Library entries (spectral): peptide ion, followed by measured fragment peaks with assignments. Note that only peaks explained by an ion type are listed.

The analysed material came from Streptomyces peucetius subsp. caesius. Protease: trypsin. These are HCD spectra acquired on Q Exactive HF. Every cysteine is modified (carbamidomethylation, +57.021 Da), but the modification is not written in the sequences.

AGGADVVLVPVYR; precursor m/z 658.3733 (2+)
129.066 = 16 "b2"
136.076 = 11 "imm. Y"
159.077 = 14 "int AD-CO"
175.119 = 26 "y1"
185.165 = 18 "int VL-CO"
186.088 = 43 "b3"
187.072 = 13 "int AD"
197.129 = 12 "int VP"
213.160 = 14 "int VL"
244.093 = 14 "int GAD"
301.115 = 28 "int GGAD"
354.140 = 31 "b5-H2O"
372.150 = 24 "b5"
443.225 = 14 "a6"
453.208 = 10 "b6-H2O"
471.222 = 14 "b6"
517.277 = 18 "y4-NH3"
534.304 = 74 "y4"
633.376 = 47 "y5"
683.377 = 13 "b8"
746.458 = 89 "y6"
845.525 = 100 "y7"
944.595 = 29 "y8"
1059.615 = 25 "y9"
How sure: confident, 99%

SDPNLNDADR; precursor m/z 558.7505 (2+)
86.097 = 77 "imm. L/I"
175.071 = 24 "a2"
175.119 = 57 "y1"
184.108 = 12 "int PN-CO"
203.066 = 26 "b2"
212.103 = 93 "int PN"
290.146 = 16 "y2"
325.187 = 25 "int PNL"
361.183 = 53 "y3"
449.203 = 31 "y8-NH3 2+"
457.718 = 100 "y8 2+"
476.211 = 40 "y4"
573.222 = 12 "y5-NH3"
590.255 = 81 "y5"
703.339 = 92 "y6"
800.352 = 16 "y7-NH3"
817.379 = 82 "y7"
914.424 = 34 "y8"
How sure: confident, 99%

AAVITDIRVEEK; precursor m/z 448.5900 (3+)
102.055 = 20 "imm. E"
115.087 = 91 "a2"
129.102 = 100 "y1-H2O"
130.086 = 46 "y1-NH3"
143.082 = 62 "b2"
147.113 = 60 "y1"
258.144 = 35 "y2-H2O"
276.156 = 24 "y2"
387.230 = 57 "y6 2+"
495.267 = 46 "y8 2+"
498.302 = 19 "int IRVE"
551.809 = 64 "y9 2+"
773.451 = 46 "y6"
888.484 = 31 "y7"
989.525 = 72 "y8"
How sure: confident, 99%

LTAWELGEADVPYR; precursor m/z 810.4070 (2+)
136.076 = 40 "imm. Y"
143.118 = 18 "int LG-CO"
159.092 = 68 "imm. W"
171.113 = 13 "int LG"
175.119 = 45 "y1"
187.144 = 27 "a2"
197.129 = 67 "b2-H2O"
215.139 = 23 "b2"
230.129 = 14 "int AW-CO"
258.124 = 28 "int AW"
268.166 = 41 "b3-H2O"
316.129 = 18 "int WE"
418.209 = 18 "y3-NH3"
435.236 = 59 "y3"
534.304 = 100 "y4"
601.297 = 13 "b5"
720.369 = 23 "y6"
849.411 = 16 "y7"
906.433 = 89 "y8"
1019.517 = 82 "y9"
1130.552 = 13 "y10-H2O"
1148.560 = 52 "y10"
1334.637 = 14 "y11"
1335.646 = 15 "y11 isotope"
1405.670 = 15 "y12"
How sure: confident, 99%

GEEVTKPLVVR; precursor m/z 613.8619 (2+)
86.097 = 15 "imm. L/I"
102.056 = 13 "imm. E"
159.077 = 23 "a2"
173.129 = 6 "int VT-CO"
175.119 = 37 "y1"
183.113 = 7 "int VT-H2O"
187.072 = 65 "b2"
201.123 = 14 "int VT"
212.140 = 6 "int TK-H2O"
229.118 = 5 "int EV"
230.150 = 19 "int TK"
274.188 = 6 "y2"
316.114 = 46 "b3"
456.305 = 5 "y8 2+"
511.822 = 5 "y9-H2O 2+"
520.829 = 13 "y9 2+"
583.393 = 100 "y5"
711.488 = 27 "y6"
812.537 = 70 "y7"
911.607 = 16 "y8"
1040.645 = 6 "y9"
How sure: confident, 99%